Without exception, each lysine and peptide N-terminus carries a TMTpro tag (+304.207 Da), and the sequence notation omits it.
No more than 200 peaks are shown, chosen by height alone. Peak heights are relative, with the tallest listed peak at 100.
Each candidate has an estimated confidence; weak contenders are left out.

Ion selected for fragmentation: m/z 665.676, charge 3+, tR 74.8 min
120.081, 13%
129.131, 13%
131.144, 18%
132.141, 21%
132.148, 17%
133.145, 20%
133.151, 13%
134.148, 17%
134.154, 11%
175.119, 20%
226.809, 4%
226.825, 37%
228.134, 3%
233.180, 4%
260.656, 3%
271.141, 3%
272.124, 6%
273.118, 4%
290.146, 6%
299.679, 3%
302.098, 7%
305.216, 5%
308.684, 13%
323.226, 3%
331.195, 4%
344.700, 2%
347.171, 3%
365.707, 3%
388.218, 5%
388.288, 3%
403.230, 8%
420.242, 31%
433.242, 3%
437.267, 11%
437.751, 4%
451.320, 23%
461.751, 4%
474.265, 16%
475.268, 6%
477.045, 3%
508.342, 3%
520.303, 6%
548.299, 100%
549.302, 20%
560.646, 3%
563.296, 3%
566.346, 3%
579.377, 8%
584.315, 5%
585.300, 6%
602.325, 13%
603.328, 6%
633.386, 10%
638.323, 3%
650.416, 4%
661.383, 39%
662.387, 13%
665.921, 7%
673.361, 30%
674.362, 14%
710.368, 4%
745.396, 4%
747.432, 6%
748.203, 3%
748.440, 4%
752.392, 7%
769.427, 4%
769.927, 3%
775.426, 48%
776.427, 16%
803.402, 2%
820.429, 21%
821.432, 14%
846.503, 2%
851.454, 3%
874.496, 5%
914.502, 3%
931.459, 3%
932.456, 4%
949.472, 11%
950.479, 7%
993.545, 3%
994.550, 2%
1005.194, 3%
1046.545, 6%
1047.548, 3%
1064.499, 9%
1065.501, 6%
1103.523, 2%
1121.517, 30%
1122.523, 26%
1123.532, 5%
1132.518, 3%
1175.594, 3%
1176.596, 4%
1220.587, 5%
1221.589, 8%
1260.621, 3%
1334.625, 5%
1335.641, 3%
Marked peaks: 175.119: y1 +R; 290.146: y2 +D; 403.230: y3 +I; 474.265: y4 +A; 602.325: y5 +Q; 673.361: y6 +A; 820.429: y7 +F; 949.472: y8 +E; 1064.499: y9 +D; 1121.517: y10 +G; 1220.587: y11 +V; 1334.625: y12 +N; 420.242: b1 +D; 548.299: b2 +Q; 661.383: b3 +I; 775.426: b4 +N; 874.496: b5 +V; 1046.545: b7 +GD; 1175.594: b8 +E; 273.118: y2-NH3; 584.315: y5-H2O; 585.300: y5-NH3; 803.402: y7-NH3; 931.459: y8-H2O; 520.303: a2; 633.386: a3; 747.432: a4; 846.503: a5; 228.134: internal-IN; 271.141: internal-NVG; 272.124: internal-VGD; 302.098: internal-GDE; 347.171: internal-FAQ; 120.081: imm F; 305.216: whole tag; 129.131: tag reporter; 131.144: tag reporter; 132.141: tag reporter; 132.148: tag reporter; 133.145: tag reporter; 133.151: tag reporter; 134.148: tag reporter; 134.154: tag reporter; 475.268: y4 13C; 549.302: b2 13C; 603.328: y5 13C; 662.387: b3 13C; 674.362: y6 13C; 748.440: a4 13C; 776.427: b4 13C; 821.432: y7 13C; 950.479: y8 13C; 1047.548: b7 13C; 1065.501: y9 13C; 1122.523: y10 13C; 1123.532: y10 13C2; 1176.596: b8 13C; 1221.589: y11 13C
Candidates, best first: {"DQINVGDEFAQAIDR": "almost certain"}
PTMs: only the fixed ones; Chemical formula: C79[13C]7H136N22[15N]2O30; Calculated monoisotopic mass: 1994.0030 Da; Matched intensity: 78%; Protein: Cholesterol oxidase (choA, Q6MPV4); Observed mass: 1994.006 Da; Residues the ladder does not order: none

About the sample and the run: The sample was sourced from Bdellovibrio bacteriovorus HD100. Digested with trypsin. The spectra were recorded on Orbitrap Fusion Lumos.